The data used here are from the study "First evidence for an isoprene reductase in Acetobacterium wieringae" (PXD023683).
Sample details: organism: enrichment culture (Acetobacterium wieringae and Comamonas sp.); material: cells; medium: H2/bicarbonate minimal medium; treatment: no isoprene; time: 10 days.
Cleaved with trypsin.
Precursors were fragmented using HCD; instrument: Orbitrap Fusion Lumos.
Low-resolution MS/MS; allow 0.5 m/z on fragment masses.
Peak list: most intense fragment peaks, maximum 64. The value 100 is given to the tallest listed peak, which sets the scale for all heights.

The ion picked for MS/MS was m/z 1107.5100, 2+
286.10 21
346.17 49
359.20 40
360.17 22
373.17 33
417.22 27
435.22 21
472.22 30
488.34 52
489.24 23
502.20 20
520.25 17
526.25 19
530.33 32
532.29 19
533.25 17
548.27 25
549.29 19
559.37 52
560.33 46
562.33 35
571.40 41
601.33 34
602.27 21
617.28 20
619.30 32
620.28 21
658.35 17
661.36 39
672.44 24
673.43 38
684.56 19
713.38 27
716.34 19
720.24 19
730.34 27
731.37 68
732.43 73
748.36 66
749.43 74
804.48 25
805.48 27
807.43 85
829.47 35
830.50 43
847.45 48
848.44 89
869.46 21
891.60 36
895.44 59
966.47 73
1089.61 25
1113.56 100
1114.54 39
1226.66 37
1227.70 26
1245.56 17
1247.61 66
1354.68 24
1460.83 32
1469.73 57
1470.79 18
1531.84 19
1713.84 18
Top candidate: AMLDADQDQIFAYAVTDGNR - 99%
Mass error: -0.2 ppm
Backbone bonds with an ion: 12 of 19
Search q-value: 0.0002
Neutral mass: 2213.005 Da
Explained peaks: 346.17 [y3]; 502.20 [b5]; 548.27 [y10-H2O²⁺]; 562.33 [y5]; 617.28 [b6]; 661.36 [y6]; 732.43 [y7]; 895.44 [y8]; 966.47 [y9]; 1113.56 [y10]; 1114.54 [y10+i]; 1226.66 [y11]; 1227.70 [y11+i]; 1354.68 [y12]; 1469.73 [y13]; 1470.79 [y13+i]